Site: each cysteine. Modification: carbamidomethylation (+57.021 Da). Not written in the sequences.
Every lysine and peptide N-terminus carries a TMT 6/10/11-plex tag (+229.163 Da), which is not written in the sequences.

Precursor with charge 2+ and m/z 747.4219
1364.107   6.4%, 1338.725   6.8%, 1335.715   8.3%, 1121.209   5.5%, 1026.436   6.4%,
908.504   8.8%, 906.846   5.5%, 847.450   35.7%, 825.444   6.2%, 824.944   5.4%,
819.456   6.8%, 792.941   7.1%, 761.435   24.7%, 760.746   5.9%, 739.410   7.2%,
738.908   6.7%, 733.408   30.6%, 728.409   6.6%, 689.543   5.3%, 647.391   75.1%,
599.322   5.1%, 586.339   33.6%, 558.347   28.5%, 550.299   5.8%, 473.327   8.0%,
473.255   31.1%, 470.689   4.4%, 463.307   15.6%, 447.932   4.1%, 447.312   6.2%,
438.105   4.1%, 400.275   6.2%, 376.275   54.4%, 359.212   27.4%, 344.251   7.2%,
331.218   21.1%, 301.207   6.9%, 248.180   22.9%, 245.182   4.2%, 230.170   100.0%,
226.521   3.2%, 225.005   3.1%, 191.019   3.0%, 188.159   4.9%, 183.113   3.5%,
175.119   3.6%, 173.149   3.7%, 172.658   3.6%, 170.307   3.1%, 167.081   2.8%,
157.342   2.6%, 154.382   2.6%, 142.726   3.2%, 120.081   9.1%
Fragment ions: 376.275 is y1 +K | 463.307 is y2 +S | 647.391 is y4 +PS | 761.435 is y5 +N | 908.504 is y6 +F | 359.212 is b1 +E | 473.255 is b2 +N | 586.339 is b3 +L | 733.408 is b4 +F | 847.450 is b5 +N | 331.218 is a1 | 558.347 is a3 | 819.456 is a5 | 738.908 is parent-17^2 | 120.081 is imm. F | 230.170 is whole tag | 739.410 is parent-17^2 M+1
First choice: ENLFNPSSK
Confidence: 0.99
Elemental formula: C61[13C]8H110N14[15N]2O20 | Monoisotopic mass: 1492.8291 Da | Error: +0.1 ppm | Intensity explained: 72% | Protein: Spatacsin (SPG11, Q96JI7) | Protein positions: 553-561 | Protein's organism: Homo sapiens | Measured neutral mass: 1492.829 Da | Residues whose order the peaks leave open: P6-S7

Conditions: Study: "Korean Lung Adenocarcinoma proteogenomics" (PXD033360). Sample source (organism): Homo sapiens. Experimental condition: material: lung tissue; clinical group: never-smoker lung adenocarcinoma without EGFR or ALK alteration; extract: tryptic peptides, high-pH reversed-phase fraction, global proteome; fraction: 6. Digestion was done with trypsin. The measurements used Q Exactive as the mass spectrometer and HCD for fragmentation.